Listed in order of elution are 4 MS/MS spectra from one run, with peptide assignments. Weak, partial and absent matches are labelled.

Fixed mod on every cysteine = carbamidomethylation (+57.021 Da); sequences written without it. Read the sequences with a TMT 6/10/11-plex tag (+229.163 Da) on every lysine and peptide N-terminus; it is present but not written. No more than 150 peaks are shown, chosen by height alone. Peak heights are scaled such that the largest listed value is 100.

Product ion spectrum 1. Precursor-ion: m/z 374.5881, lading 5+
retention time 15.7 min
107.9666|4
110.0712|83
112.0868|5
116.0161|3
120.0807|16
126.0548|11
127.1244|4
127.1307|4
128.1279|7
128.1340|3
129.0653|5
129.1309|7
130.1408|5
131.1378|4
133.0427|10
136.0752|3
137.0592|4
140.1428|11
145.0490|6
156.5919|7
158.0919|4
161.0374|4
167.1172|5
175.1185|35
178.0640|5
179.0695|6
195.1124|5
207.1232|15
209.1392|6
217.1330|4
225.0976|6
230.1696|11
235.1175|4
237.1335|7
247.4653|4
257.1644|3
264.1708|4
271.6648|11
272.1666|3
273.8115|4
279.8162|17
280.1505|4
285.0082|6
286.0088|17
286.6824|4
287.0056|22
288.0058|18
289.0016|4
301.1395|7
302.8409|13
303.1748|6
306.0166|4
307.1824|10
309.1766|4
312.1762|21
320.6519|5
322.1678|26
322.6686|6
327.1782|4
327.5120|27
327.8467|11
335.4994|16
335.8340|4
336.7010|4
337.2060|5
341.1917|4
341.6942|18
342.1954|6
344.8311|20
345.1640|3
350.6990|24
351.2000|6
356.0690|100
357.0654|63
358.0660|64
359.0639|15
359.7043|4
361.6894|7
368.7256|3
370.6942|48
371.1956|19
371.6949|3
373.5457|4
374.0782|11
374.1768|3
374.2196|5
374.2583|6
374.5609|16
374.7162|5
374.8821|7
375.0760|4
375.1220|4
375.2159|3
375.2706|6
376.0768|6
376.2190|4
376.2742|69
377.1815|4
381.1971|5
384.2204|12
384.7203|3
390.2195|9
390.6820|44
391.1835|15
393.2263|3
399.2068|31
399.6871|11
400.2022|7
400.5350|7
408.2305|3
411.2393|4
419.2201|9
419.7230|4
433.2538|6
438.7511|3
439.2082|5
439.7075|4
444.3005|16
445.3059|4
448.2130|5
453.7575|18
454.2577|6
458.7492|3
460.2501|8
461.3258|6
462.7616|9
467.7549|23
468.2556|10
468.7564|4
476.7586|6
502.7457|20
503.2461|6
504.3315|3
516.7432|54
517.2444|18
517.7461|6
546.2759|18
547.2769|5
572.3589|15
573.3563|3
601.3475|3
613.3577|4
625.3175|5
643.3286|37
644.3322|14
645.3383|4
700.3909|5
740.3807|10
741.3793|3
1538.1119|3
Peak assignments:
ion	m/z
Imm-H	110.0712
Imm-R-NH3	112.0868
Imm-F	120.0807
tag reporter	127.1244
tag reporter	127.1307
tag reporter	128.1279
tag reporter	128.1340
tag reporter	129.1309
tag reporter	130.1408
tag reporter	131.1378
y2^2	156.5919
y1-NH3	158.0919
PP-CO internal	167.1172
y1	175.1185
PP internal	195.1124
PH-CO internal	207.1232
SH internal	225.0976
tag ion	230.1696
PH internal	235.1175
y6^3	247.4653
b3-H3PO4^2	271.6648
b3-H3PO4^2 M+1	272.1666
y7^3	279.8162
y7^3 M+1	280.1505
b4-H3PO4^2	307.1824
y2	312.1762
b3^2	320.6519
y5^2	322.1678
y5^2 M+1	322.6686
b7^3	344.8311
b7^3 M+1	345.1640
b5-H3PO4^2	350.6990
b5-H3PO4^2 M+1	351.2000
y6-H2O^2	361.6894
y6^2	370.6942
y6^2 M+1	371.1956
y6^2 M+2	371.6949
b8^3	377.1815
y3-H2O	381.1971
b5-H2O^2	390.6820
b5-H2O^2 M+1	391.1835
y3	399.2068
b5^2	399.6871
y7^2	419.2201
y7^2 M+1	419.7230
b6-H2O^2	439.2082
b6-H2O^2 M+1	439.7075
b6^2	448.2130
b7-H3PO4^2	467.7549
b7-H3PO4^2 M+1	468.2556
b7-H3PO4^2 M+2	468.7564
b7^2	516.7432
b7^2 M+1	517.2444
b7^2 M+2	517.7461
y4	546.2759
y4 M+1	547.2769
b4-H3PO4	613.3577
y5-H2O	625.3175
y5	643.3286
y5 M+1	644.3322
y5 M+2	645.3383
b5-H3PO4	700.3909
y6	740.3807
y6 M+1	741.3793
Rank 1: RSS[+79.9663]ASPHPPPFSHR
Confidence: 50%
Other possibilities: RS[+79.9663]SASPHPPPFSHR [45%]
The site of the modification is ambiguous.

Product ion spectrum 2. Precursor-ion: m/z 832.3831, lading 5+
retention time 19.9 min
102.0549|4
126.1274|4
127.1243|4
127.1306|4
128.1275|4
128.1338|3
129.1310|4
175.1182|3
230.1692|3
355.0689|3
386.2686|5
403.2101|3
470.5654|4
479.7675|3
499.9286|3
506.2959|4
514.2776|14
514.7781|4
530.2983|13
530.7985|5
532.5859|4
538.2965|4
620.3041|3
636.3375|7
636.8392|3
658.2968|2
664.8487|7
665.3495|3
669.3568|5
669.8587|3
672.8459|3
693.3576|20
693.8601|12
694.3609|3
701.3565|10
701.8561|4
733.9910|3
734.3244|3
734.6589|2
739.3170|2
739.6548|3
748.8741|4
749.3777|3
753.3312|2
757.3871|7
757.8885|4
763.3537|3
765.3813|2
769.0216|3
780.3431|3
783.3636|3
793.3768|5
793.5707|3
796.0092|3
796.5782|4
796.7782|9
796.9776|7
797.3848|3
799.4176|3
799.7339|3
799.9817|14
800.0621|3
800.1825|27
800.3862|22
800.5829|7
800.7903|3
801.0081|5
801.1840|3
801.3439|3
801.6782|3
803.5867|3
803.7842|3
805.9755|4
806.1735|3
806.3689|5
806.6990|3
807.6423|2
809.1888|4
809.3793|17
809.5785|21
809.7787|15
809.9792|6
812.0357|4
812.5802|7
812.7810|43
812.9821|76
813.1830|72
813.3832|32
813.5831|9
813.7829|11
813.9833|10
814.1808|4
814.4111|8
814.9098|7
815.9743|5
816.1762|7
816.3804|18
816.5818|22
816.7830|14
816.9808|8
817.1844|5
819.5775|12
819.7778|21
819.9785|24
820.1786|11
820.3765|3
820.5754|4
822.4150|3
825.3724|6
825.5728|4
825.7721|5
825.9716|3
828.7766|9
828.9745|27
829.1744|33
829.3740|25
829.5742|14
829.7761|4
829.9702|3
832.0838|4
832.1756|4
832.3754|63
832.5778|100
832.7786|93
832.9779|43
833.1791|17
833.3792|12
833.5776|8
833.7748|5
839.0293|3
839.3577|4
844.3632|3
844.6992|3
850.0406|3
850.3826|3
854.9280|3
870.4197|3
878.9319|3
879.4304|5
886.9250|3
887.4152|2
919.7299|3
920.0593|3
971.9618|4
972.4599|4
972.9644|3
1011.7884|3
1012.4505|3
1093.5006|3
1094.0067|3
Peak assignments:
ion	m/z
Imm-E	102.0549
tag reporter	126.1274
tag reporter	127.1243
tag reporter	127.1306
tag reporter	128.1275
tag reporter	128.1338
tag reporter	129.1310
y1	175.1182
tag ion	230.1692
b1	386.2686
y3	403.2101
b9^3	470.5654
b6^2	479.7675
b7-H3PO4^2	514.2776
b7-H3PO4^2 M+1	514.7781
y7^2	530.2983
y7^2 M+1	530.7985
b11^3	532.5859
y9^2	636.3375
y9^2 M+1	636.8392
b14^3	658.2968
y10^2	664.8487
y10^2 M+1	665.3495
y11^2	693.3576
y11^2 M+1	693.8601
y11^2 M+2	694.3609
b17^3	739.3170
b17^3 M+1	739.6548
y12-NH3^2	748.8741
y12-NH3^2 M+1	749.3777
y12^2	757.3871
y12^2 M+1	757.8885
precursor-H3PO4^5	812.7810
precursor-H3PO4^5 M+1	812.9821
precursor-H3PO4^5 M+2	813.1830
precursor-H3PO4^5 M+3	813.3832
y13^2	814.4111
y13^2 M+1	814.9098
precursor-CH4SO^5	819.5775
precursor-CH4SO^5 M+1	819.7778
precursor-CH4SO^5 M+2	819.9785
precursor-CH4SO^5 M+3	820.1786
precursor-H2O^5	828.7766
precursor-NH3^5	828.9745
precursor-NH3^5 M+1	829.1744
precursor-NH3^5 M+2	829.3740
precursor-NH3^5 M+3	829.5742
precursor^5	832.3754
precursor^5 M+1	832.5778
precursor^5 M+2	832.7786
precursor^5 M+3	832.9779
b20^3	844.3632
b20^3 M+1	844.6992
y14-NH3^2	870.4197
y14^2	878.9319
y14^2 M+1	879.4304
y16^2	971.9618
y16^2 M+1	972.4599
y16^2 M+2	972.9644
y26^3	1011.7884
y19^2	1093.5006
y19^2 M+1	1094.0067
Rank 1: RPPYTNS[+79.9663]QRGEM[+15.9949]TEGGEGEENQGGPDQGNKPMR
Confidence: 70%
Other possibilities: RPPYTNSQRGEM[+15.9949]T[+79.9663]EGGEGEENQGGPDQGNKPMR [15%]; RPPYT[+79.9663]NSQRGEM[+15.9949]TEGGEGEENQGGPDQGNKPMR [10%]
The site of the modification is ambiguous.
Source protein: Y-box-binding protein 1 (ybx1, B5DE31) | Organism: Danio rerio

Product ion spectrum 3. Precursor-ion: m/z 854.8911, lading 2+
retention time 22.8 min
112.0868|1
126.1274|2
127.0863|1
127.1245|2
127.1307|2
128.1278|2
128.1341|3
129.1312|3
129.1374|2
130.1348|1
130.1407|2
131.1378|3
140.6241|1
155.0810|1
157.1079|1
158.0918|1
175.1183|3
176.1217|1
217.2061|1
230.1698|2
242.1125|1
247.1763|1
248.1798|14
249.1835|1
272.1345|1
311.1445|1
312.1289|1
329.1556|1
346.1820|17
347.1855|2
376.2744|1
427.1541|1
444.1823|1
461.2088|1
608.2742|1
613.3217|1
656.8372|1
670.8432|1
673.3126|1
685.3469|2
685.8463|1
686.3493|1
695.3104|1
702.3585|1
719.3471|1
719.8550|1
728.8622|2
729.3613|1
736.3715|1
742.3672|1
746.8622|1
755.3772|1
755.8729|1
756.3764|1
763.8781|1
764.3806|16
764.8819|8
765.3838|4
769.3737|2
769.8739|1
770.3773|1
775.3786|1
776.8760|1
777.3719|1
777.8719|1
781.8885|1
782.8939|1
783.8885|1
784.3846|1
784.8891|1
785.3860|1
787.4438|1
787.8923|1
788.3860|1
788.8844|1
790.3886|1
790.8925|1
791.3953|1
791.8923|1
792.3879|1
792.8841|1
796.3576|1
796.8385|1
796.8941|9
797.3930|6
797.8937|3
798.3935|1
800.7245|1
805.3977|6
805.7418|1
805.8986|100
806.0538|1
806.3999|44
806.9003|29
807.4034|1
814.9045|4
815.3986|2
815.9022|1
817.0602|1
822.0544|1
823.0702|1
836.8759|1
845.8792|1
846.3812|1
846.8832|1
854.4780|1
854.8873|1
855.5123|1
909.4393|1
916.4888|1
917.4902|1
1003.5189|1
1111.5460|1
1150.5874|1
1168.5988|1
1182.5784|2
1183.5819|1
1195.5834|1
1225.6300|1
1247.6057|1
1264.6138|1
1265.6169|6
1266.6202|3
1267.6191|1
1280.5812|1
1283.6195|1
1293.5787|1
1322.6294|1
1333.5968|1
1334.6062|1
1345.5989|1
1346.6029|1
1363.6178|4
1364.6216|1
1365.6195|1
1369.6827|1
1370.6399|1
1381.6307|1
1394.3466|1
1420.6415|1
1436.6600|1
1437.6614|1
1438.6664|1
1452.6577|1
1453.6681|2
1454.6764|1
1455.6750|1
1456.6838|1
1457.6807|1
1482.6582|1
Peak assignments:
ion	m/z
Imm-R-NH3	112.0868
tag reporter	126.1274
tag reporter	127.1245
tag reporter	127.1307
tag reporter	128.1278
tag reporter	128.1341
tag reporter	129.1312
tag reporter	129.1374
tag reporter	130.1348
tag reporter	130.1407
tag reporter	131.1378
y1-H2O	157.1079
y1-NH3	158.0918
y1	175.1183
y1 M+1	176.1217
tag ion	230.1698
y2-NH3	272.1345
y3-NH3	329.1556
y3	346.1820
y3 M+1	347.1855
y4-NH3	444.1823
y4	461.2088
y5	608.2742
y6	695.3104
b6-H3PO4	702.3585
y7	796.3576
precursor-H3PO4^2	805.8986
precursor-H3PO4^2 M+1	806.3999
precursor-H3PO4^2 M+2	806.9003
precursor-H3PO4^2 M+3	807.4034
precursor-H2O^2	845.8792
precursor-H2O^2 M+1	846.3812
precursor-H2O^2 M+2	846.8832
precursor^2	854.8873
y8	909.4393
b8-H3PO4	916.4888
b8-H3PO4 M+1	917.4902
b9-H3PO4	1003.5189
b10-H3PO4	1150.5874
b11-H3PO4	1265.6169
b11-H3PO4 M+1	1266.6202
b11-H3PO4 M+2	1267.6191
y13-H3PO4	1280.5812
b12-H3PO4	1322.6294
b11-H2O	1345.5989
b11-H2O M+1	1346.6029
b11	1363.6178
b11 M+1	1364.6216
b11 M+2	1365.6195
b12	1420.6415
b13-H3PO4	1436.6600
b13-H3PO4 M+1	1437.6614
b13-H3PO4 M+2	1438.6664
Rank 1: TASGS[+79.9663]SITSFDGNR
Confidence: 20%
Other possibilities: TASGSS[+79.9663]ITSFDGNR [15%]; TAS[+79.9663]GSSITSFDGNR [15%]; T[+79.9663]ASGSSITSFDGNR [5%]
The site of the modification is ambiguous.

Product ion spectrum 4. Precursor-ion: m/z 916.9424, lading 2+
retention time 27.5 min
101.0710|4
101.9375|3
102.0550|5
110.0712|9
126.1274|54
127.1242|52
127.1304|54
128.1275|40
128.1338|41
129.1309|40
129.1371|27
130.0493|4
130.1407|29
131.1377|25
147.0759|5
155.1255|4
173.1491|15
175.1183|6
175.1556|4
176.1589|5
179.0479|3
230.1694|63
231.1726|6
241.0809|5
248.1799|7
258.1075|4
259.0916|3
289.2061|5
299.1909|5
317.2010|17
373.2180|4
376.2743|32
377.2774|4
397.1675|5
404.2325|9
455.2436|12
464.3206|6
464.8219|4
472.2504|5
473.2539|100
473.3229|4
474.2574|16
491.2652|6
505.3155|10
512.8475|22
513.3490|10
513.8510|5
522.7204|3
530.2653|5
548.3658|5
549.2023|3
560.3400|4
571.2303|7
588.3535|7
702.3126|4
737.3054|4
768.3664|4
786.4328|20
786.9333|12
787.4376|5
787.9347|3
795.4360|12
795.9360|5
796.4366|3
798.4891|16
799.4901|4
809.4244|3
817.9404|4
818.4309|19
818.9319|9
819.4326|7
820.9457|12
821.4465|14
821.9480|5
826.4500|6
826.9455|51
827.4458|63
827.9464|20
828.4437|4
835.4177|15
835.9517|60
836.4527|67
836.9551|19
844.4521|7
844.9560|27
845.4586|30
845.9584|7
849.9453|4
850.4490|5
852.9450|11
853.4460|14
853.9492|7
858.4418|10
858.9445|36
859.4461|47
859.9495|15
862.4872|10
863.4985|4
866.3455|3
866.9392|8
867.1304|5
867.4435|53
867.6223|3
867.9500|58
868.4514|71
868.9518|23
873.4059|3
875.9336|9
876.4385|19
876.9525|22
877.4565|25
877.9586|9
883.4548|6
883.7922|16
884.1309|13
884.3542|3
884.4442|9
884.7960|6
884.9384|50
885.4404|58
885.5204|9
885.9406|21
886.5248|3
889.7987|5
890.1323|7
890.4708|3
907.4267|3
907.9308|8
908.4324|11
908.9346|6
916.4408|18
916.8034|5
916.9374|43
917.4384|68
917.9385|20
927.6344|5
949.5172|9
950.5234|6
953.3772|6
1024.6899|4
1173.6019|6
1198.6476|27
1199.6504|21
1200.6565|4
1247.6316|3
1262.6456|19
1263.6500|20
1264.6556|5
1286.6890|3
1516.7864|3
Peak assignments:
ion	m/z
Imm-E	102.0550
tag reporter	126.1274
tag reporter	127.1242
tag reporter	127.1304
tag reporter	128.1275
tag reporter	128.1338
tag reporter	129.1309
tag reporter	129.1371
tag reporter	130.1407
tag reporter	131.1377
tag ion	230.1694
tag ion M+1	231.1726
a1	289.2061
b1	317.2010
y1	376.2743
y1 M+1	377.2774
b2	404.2325
b3-H3PO4	473.2539
b3-H3PO4 M+1	474.2574
y2	505.3155
b3	571.2303
y3-CH4SO	588.3535
b5-H2O	737.3054
y5-CH4SO	798.4891
y5-CH4SO M+1	799.4901
y5	862.4872
b6-H2O	866.3455
b7-H3PO4	873.4059
b6	884.3542
precursor-CH4SO^2	884.9384
precursor-CH4SO^2 M+1	885.4404
y6-CH4SO	885.5204
precursor-CH4SO^2 M+2	885.9406
y6-CH4SO M+1	886.5248
precursor-H2O^2	907.9308
precursor-NH3^2	908.4324
precursor-NH3^2 M+1	908.9346
precursor^2	916.9374
precursor^2 M+1	917.4384
precursor^2 M+2	917.9385
y6	949.5172
y6 M+1	950.5234
b7-H2O	953.3772
y9-CH4SO	1198.6476
y9-CH4SO M+1	1199.6504
y9-CH4SO M+2	1200.6565
y9	1262.6456
y9 M+1	1263.6500
y9 M+2	1264.6556
Rank 1: SSS[+79.9663]PSESPLM[+15.9949]EK
Confidence: 98%
Other possibilities: none in contention
Chemical formula: C68[13C]8H128N15[15N]2O30PS | Precursor mass error: +1.2 ppm | Source protein: Sodium-dependent phosphate transporter 1-B (slc20a1b, Q6PFM1) | Organism: Danio rerio

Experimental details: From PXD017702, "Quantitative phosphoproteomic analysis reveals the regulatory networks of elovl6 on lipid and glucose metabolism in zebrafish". The sample originates from Danio rerio. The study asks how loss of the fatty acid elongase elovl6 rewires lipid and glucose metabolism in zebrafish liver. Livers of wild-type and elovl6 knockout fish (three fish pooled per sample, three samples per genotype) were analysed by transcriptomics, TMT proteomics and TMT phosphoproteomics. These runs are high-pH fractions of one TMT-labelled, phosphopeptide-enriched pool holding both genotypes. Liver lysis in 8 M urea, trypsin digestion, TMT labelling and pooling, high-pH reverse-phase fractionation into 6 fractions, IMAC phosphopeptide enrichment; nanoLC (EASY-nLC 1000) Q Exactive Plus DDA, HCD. Conditions of this sample: material: liver; extract: IMAC phosphopeptide enrichment; tmt mix: wild type and elovl6 knockout livers. Digestion: trypsin. Recorded with HCD fragmentation (instrument: Q Exactive Plus).